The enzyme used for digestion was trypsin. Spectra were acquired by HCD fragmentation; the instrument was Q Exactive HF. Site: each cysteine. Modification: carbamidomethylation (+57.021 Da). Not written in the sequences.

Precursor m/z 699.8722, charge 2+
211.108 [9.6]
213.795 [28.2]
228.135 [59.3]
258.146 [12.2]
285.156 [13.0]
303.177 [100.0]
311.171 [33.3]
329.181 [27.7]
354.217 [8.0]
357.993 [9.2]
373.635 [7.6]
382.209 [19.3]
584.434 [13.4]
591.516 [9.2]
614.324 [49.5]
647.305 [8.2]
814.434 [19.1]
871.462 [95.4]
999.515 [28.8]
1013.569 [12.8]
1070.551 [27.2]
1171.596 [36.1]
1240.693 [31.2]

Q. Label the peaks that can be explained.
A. y2 (303.177) | y5 (614.324) | y7 (814.434) | y8 (871.462) | y9 (999.515) | y10 (1070.551) | y11 (1171.596) | b2 (228.135) | b3 (329.181) | b2-17 (211.108) | b3-18 (311.171) | b4-18 (382.209) | internal GLS (258.146)

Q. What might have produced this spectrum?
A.
1. GK[Acetyl]TAQGLSPVDQR | 85%
2. [Acetyl]-GKTAQGLSPVDQR | 15%

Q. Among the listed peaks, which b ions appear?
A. b2 and b3.

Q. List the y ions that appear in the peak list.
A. y2, y5, y7, y8, y9, y10 and y11.